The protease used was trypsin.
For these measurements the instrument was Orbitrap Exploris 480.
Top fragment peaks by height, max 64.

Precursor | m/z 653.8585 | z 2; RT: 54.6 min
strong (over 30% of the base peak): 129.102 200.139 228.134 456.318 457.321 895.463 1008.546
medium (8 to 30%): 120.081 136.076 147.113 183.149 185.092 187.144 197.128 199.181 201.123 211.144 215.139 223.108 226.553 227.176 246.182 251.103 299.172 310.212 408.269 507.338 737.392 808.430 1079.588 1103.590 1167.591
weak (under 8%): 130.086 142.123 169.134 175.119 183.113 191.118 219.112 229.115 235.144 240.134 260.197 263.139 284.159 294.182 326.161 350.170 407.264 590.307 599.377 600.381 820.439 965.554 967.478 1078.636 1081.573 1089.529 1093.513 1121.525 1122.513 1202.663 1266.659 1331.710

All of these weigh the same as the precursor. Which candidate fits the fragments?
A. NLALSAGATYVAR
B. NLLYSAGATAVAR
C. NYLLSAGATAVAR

A. Matched b and y ions per candidate: 8 for A, 3 for B and 1 for C.

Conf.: almost certain, 99%
What each peak is: 175.12 y1, 737.39 y7, 808.43 y8, 895.46 y9, 1008.55 y10, 1079.59 y11, 228.13 b2, 299.17 b3, 200.14 a2, 136.08 imm Y